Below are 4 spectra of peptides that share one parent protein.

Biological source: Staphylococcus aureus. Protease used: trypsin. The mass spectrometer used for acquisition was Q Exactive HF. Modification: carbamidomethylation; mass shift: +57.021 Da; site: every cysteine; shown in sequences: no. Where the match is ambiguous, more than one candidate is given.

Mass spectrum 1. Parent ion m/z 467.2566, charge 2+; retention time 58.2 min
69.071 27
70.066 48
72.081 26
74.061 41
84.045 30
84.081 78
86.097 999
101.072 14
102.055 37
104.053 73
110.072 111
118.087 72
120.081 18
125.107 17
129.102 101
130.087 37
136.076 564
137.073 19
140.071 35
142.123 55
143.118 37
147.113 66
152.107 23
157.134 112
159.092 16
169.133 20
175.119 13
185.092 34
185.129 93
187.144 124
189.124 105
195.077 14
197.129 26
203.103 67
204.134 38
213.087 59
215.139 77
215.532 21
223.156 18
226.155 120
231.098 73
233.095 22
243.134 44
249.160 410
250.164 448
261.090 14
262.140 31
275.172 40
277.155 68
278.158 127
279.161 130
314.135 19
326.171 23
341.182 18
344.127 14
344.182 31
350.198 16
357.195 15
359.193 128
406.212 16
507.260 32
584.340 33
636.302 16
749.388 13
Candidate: IALETMAGK (confidence 99%)
Peak assignments: {"y(1)": 147.113, "y(2)": 204.134, "y(3)": 275.172, "y(4)": 406.212, "y(5)": 507.260, "y(6)": 636.302, "y(7)": 749.388, "b(2)": 185.129, "y(1)-H2O": 129.102, "y(1)-NH3": 130.087, "a(2)": 157.134, "int. LET-H2O": 326.171, "int. LET": 344.182, "imm T": 74.061, "imm E-H2O": 84.045, "imm K-NH3": 84.081, "imm L/I": 86.097, "imm E": 102.055, "imm M": 104.053}

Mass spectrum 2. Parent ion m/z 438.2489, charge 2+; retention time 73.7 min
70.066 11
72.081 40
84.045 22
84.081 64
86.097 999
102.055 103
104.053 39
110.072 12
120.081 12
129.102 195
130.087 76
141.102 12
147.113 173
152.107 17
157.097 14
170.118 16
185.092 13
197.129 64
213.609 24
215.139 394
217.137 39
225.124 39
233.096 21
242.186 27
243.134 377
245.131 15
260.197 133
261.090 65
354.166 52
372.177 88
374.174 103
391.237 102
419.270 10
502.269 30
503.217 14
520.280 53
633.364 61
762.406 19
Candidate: LEIEMLK (confidence 99%)
Peak assignments: {"y(1)": 147.113, "y(2)": 260.197, "y(3)": 391.237, "y(4)": 520.280, "y(5)": 633.364, "y(6)": 762.406, "b(2)": 243.134, "y(1)-H2O": 129.102, "y(1)-NH3": 130.087, "y(2)-H2O": 242.186, "y(4)-H2O": 502.269, "b(2)-H2O": 225.124, "a(2)": 215.139, "int. ML-CO": 217.137, "int. EM-CO": 233.096, "int. ML": 245.131, "int. EM": 261.090, "int. EIE-H2O": 354.166, "int. EIE": 372.177, "int. IEM": 374.174, "int. EIEM": 503.217, "imm E-H2O": 84.045, "imm K-NH3": 84.081, "imm L/I": 86.097, "imm E": 102.055, "imm M": 104.053}

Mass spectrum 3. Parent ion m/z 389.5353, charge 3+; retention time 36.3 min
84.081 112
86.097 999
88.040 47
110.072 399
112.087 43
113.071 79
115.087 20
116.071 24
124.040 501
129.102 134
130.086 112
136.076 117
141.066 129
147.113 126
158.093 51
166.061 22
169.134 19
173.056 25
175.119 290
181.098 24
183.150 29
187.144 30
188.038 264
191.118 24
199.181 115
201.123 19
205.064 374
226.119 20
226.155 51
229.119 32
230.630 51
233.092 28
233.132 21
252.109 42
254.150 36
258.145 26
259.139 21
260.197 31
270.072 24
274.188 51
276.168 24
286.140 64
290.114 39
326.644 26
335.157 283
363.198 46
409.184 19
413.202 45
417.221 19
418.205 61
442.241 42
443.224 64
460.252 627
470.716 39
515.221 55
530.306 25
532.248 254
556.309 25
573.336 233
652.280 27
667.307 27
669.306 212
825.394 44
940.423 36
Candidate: IIDGVHNNER (confidence 99%)
Peak assignments: {"y(1)": 175.119, "y(3)": 418.205, "y(4)": 532.248, "y(5)": 669.306, "y(5) 2+": 335.157, "y(7)": 825.394, "y(7) 2+": 413.202, "y(8)": 940.423, "y(8) 2+": 470.716, "y(1)-NH3": 158.093, "y(4)-NH3": 515.221, "y(5)-NH3": 652.280, "y(5)-NH3 2+": 326.644, "a(2)": 199.181, "int. DG": 173.056, "int. ID-CO": 201.123, "int. ID": 229.119, "int. HN": 252.109, "int. IDG": 286.140, "int. DGVH": 409.184, "imm L/I": 86.097, "imm D": 88.040, "imm H": 110.072, "imm R-NH3": 112.087}

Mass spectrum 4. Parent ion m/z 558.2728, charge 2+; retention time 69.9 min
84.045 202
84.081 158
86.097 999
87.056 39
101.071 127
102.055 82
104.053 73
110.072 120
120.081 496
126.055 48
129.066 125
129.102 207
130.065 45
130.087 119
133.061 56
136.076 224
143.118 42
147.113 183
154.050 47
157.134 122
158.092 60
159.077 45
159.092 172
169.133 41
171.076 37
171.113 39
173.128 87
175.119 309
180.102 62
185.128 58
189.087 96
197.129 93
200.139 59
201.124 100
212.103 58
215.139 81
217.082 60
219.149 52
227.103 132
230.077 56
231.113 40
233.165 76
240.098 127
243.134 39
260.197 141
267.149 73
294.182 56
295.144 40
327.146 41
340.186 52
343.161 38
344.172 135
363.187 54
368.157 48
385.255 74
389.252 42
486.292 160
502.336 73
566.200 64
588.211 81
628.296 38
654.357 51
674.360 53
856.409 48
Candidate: (pyro)-QQQFDPELK (confidence 95%)
Peak assignments: {"y(1)": 147.113, "y(2)": 260.197, "y(4)": 486.292, "b(2)": 240.098, "b(3)": 368.157, "y(1)-H2O": 129.102, "y(1)-NH3": 130.087, "a(1)": 84.045, "a(2)": 212.103, "int. PEL": 340.186, "imm K-NH3": 84.081, "imm L/I": 86.097, "imm Q": 101.071, "imm E": 102.055, "imm F": 120.081}

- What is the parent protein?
  Probable endonuclease 4 (nfo, P63537).

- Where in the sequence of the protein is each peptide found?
  IALETMAGK (141-149), IIDGVHNNER (163-172), LEIEMLK (275-281), QQQFDPELK (282-290).

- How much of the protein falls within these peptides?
  Coverage = 35/296 residues = 12%.